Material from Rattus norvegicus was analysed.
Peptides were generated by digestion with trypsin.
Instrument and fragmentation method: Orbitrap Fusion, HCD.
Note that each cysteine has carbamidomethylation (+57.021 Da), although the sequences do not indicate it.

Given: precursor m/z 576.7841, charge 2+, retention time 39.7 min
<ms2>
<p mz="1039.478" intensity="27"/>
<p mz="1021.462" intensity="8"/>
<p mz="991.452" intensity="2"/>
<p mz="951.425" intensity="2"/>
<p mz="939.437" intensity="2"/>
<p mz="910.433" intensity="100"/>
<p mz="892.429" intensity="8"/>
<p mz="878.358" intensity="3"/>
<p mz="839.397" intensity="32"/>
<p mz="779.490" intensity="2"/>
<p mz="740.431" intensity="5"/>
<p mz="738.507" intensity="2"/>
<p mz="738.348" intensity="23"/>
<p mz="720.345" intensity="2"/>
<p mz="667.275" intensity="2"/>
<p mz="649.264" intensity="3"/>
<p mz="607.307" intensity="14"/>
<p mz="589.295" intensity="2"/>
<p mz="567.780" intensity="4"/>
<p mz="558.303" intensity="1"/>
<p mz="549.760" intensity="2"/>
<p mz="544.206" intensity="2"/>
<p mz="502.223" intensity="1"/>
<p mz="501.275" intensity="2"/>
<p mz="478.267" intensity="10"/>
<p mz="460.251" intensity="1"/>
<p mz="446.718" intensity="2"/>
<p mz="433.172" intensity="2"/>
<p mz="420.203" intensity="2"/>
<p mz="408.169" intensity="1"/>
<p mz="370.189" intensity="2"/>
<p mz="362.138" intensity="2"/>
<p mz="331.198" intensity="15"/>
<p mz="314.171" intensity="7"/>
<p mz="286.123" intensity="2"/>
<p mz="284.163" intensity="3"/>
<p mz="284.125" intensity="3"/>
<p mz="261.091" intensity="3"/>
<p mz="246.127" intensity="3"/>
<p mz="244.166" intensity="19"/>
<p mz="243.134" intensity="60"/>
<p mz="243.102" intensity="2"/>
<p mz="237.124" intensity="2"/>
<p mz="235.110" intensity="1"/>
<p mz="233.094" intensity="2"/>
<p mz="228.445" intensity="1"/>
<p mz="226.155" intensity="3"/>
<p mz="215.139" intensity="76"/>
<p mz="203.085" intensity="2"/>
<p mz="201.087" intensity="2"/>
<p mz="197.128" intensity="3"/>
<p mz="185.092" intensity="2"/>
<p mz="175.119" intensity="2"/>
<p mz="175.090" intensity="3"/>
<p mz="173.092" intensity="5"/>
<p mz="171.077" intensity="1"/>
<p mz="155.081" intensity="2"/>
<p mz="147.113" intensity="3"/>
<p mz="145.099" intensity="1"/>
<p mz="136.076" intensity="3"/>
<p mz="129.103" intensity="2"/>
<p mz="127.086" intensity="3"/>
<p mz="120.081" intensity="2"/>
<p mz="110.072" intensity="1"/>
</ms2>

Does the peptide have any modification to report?
No, none to report.

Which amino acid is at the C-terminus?
The residue is lysine (K).

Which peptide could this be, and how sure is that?
LEATMEFSPK
Chance of being right: 0.99

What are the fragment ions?
imm F 120.081, y1-H2O 129.103, int(AT-CO) 145.099, y1 147.113, int(AT-H2O) 155.081, int(AT) 173.092, int(SP) 185.092, int(EA) 201.087, a2 215.139, y2-H2O 226.155, int(TM) 233.094, int(FS) 235.110, b2 243.134, y2 244.166, int(ME) 261.091, b3 314.171, y3 331.198, int(TME) 362.138, y7++ 420.203, int(EATM) 433.172, y8-H2O++ 446.718, y4-H2O 460.251, y4 478.267, precursor-H2O++ 567.780, y5-H2O 589.295, y5 607.307, y6-H2O 720.345, y6 738.348, y7 839.397, y8-H2O 892.429, y8 910.433, y9-H2O 1021.462, y9 1039.478

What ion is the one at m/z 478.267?
The ion y4 accounts for m/z 478.267: the last 4 residues (FSPK), charge 1+.